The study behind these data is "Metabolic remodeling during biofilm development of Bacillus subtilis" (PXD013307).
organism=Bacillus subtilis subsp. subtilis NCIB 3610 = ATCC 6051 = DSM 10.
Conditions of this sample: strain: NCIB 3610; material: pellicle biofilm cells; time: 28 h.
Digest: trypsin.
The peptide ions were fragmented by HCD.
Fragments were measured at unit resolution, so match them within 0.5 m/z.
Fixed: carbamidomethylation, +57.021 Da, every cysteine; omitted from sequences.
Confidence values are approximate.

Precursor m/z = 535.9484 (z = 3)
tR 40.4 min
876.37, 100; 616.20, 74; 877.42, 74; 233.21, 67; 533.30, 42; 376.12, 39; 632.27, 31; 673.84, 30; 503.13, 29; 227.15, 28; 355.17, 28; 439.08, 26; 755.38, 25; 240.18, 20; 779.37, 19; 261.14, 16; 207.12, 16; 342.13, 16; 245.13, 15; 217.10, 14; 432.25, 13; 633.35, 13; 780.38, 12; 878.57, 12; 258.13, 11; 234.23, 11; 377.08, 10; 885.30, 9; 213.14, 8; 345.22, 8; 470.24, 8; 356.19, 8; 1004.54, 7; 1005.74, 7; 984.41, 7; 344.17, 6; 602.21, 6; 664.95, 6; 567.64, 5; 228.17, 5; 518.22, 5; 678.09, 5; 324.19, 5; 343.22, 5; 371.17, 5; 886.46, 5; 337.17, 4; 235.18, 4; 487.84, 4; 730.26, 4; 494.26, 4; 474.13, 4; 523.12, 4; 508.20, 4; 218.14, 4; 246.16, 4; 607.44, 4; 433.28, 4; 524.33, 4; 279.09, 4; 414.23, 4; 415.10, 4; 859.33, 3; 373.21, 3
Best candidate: PYDPEKPFVTSGIR
Posterior probability: 99%
Elemental formula: C74H112N18O22 | Species: Bacillus subtilis | Measured neutral mass: 1604.823 Da | Cleavage: one end was not made by the enzyme | Order not fixed by the main ion series: P4-E5, G12-R14
Ions assigned: {"y8": 876.37, "y11++": 616.20, "a2": 233.21, "y5": 533.30, "b3": 376.12, "y6": 632.27, "y12++": 673.84, "y9++": 503.13, "y8++": 439.08, "y13++": 755.38, "y7": 779.37, "b2": 261.14, "y4++": 217.10, "y4": 432.25, "y6 iso1": 633.35, "y7 iso1": 780.38, "b3 iso1": 377.08, "y3": 345.22, "y9": 1004.54, "b5": 602.21, "b8++": 487.84, "b6": 730.26, "y4 iso1": 433.28}